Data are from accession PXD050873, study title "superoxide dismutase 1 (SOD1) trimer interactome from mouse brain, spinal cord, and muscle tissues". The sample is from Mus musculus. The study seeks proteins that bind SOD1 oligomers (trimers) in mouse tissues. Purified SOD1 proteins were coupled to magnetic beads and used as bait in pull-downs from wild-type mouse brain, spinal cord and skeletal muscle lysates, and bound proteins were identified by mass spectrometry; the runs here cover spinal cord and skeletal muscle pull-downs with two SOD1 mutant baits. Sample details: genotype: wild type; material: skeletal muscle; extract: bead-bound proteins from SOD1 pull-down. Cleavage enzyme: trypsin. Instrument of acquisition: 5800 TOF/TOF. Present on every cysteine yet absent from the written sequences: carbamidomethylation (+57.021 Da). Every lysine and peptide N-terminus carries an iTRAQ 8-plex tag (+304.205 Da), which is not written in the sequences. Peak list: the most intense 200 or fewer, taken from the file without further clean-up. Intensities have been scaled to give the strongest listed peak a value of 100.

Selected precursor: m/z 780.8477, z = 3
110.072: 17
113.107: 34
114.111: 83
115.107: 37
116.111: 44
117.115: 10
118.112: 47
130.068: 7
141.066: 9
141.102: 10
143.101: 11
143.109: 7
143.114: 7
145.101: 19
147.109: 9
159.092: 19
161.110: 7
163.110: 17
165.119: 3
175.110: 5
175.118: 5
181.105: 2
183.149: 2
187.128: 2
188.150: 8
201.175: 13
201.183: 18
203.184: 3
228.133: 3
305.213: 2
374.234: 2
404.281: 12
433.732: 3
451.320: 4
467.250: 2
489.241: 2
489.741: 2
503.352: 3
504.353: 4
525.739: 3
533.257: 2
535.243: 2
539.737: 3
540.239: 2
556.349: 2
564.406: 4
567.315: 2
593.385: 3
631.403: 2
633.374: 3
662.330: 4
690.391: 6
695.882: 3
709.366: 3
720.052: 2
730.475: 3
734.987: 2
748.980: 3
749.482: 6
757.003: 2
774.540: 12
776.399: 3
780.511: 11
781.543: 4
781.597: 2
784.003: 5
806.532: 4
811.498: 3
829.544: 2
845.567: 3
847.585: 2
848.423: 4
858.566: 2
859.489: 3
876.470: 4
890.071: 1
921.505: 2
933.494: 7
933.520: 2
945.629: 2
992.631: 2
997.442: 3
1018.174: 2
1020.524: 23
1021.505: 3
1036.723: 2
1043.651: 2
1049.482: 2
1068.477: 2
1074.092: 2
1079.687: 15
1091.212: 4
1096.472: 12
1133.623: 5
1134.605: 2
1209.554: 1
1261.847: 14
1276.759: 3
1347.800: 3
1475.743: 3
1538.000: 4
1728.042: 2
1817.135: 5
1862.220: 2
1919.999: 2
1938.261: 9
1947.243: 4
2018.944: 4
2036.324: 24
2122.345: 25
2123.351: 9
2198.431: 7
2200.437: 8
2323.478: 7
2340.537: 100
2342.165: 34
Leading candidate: VVQVVKPHAPLIK - highly likely, 90%
Modified residues: only the fixed ones | Mass error: +1.2 ppm | Intensity explained: 46% | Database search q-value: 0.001
Interpreted peaks: precursor (2340.537) | tag reporter (114.111) | tag reporter (118.112) | tag reporter (116.111) | tag reporter (115.107) | tag reporter (113.107) | immonium H (110.072) | y7 (1079.687) | b6 (1261.847) | y4 (774.540) | b1 (404.281) | tag reporter (117.115) | b9(2+) (784.003) | y2 (564.406) | y1 (451.320) | y5 (845.567) | b4 (730.475) | b2 (503.352) | b5 (829.544) | b3 (631.403) | b12(2+) (945.629) | cleaved tag (305.213)